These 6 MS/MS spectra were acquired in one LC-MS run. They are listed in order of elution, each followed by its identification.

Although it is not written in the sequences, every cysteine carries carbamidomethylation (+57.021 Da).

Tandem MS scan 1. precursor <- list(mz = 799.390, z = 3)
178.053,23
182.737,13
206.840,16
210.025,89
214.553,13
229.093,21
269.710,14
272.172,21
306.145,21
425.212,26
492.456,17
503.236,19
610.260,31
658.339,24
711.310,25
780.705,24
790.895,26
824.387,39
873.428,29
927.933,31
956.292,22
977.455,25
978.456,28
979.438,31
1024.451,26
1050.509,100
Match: NNTLVTVMDNKNEVITSTSCR, 90%
Fragment annotation: 824.387: y7; 610.260: y5; 927.933: y16++; 425.212: b4-H2O; 977.455: y17++; 711.310: y6; 229.093: b2

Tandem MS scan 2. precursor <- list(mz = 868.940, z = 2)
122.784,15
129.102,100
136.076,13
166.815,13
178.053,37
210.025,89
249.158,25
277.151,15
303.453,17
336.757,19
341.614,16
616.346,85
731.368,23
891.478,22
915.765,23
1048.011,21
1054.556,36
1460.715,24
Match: IYKDYYFQPQMIK, 90%
Fragment annotation: 129.102: y1-H2O; 616.346: y5; 1054.556: y8; 249.158: a2; 1460.715: y11; 891.478: y7; 277.151: b2; 136.076: immonium Y

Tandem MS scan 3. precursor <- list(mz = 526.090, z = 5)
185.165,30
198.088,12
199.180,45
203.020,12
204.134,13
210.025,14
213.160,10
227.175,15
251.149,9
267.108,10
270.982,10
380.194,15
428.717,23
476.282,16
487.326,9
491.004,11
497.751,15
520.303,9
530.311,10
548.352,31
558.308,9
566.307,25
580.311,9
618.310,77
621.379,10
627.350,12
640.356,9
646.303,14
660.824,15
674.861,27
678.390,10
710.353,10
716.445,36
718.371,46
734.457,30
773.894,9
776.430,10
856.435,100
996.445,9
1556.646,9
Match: LIIHAVSLGGTESLIEHPLSMSHGK, 90%
Fragment annotation: 856.435: y8; 618.310: y11++; 718.371: y13++; 199.180: a2; 716.445: b7-H2O; 548.352: b5; 734.457: b7; 674.861: y12++; 428.717: y8++; 380.194: y7++; 227.175: b2; 646.303: y6; 204.134: y2; 267.108: EH internal; 251.149: IH internal; 773.894: y14-H2O++

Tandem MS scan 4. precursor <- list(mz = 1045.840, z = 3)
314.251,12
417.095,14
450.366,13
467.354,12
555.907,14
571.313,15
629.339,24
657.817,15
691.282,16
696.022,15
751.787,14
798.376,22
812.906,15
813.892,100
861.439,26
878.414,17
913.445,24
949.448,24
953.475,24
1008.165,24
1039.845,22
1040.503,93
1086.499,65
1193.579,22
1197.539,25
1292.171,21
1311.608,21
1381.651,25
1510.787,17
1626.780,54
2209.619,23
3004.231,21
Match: DYFGAHTYELLAKPGTWVHTNWTGTGGR, 90%
Fragment annotation: 813.892: y15++; 1086.499: y10; 1626.780: y15; 1381.651: b12; 1197.539: b10; 949.448: y9; 913.445: y17++; 1039.845: prec-H2O+++; 691.282: b6

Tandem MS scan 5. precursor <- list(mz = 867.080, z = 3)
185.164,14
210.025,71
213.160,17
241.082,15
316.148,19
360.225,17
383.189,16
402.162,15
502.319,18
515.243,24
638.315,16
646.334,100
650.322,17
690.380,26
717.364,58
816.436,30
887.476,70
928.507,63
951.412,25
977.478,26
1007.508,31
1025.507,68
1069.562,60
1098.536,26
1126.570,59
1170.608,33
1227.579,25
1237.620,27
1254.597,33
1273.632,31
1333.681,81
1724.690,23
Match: SAQDLVQSCENIQTGMFGMLIEK, 90%
Fragment annotation: 1025.507: y9; 690.380: y6; 515.243: b5; 502.319: y4; 402.162: b4

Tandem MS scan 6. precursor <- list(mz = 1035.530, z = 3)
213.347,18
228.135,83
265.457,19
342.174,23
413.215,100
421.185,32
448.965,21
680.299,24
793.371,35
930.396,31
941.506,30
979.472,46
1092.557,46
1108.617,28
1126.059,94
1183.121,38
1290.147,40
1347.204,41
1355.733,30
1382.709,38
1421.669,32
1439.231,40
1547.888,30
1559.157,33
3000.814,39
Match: NLNAINTIGWYDAPLKDILSVICVCNK, 90%
Fragment annotation: 413.215: b4; 1126.059: y19++; 228.135: b2; 979.472: y8; 1092.557: y9; 1439.231: y25++; 1290.147: y22++; 793.371: y6; 421.185: y3; 680.299: y5; 342.174: b3

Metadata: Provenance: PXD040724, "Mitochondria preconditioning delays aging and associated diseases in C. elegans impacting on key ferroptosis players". The biological source of the sample is Caenorhabditis elegans. Conditions of this sample: material: whole worms; extract: tryptic digest of worm lysate. The protein sample was treated with trypsin for digestion. The instrument was Q Exactive.